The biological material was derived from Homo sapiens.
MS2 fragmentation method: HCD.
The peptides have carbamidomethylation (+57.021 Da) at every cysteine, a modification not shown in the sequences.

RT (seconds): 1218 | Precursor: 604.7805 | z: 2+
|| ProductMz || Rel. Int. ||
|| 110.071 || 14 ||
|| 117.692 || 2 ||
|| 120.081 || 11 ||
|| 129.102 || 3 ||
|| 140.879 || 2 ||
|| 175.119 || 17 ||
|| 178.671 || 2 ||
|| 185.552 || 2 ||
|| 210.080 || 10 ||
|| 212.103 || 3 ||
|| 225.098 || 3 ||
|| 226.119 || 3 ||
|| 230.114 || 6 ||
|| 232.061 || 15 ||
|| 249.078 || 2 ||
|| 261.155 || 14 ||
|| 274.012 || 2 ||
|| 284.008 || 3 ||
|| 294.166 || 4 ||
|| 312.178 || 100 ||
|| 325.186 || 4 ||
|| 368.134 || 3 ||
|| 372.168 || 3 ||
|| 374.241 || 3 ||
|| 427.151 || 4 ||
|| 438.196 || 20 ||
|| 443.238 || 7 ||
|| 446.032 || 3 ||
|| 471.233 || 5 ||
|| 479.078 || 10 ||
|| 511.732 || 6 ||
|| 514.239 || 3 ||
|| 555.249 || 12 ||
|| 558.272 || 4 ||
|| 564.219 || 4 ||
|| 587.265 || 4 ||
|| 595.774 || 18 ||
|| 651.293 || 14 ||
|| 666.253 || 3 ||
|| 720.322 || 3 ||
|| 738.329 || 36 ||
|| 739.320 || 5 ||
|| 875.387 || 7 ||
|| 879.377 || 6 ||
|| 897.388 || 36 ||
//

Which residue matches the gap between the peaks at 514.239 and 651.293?
The observed gap, 137.054, agrees with the residue mass of histidine (H), 137.059.

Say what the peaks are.
mz,ion
175.119,y1 +R
312.178,y2 +H
514.239,y4 +SD
651.293,y5 +H
738.329,y6 +S
875.387,y7 +H
438.196,y7^2
511.732,y8^2 +F
555.249,y9^2 +S
471.233,b4
558.272,b5 +S
897.388,b8 +HSD
294.166,y2-H2O
720.322,y6-H2O
879.377,b8-H2O
443.238,a4
595.774,parent-H2O^2
225.098,int(HS)
372.168,int(SFH)
110.071,H immonium
120.081,F immonium

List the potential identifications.
1) VSFHSHSDHR - 0.99

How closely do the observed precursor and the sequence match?
The error is -1.5 ppm, given a calculated m/z of 604.7814.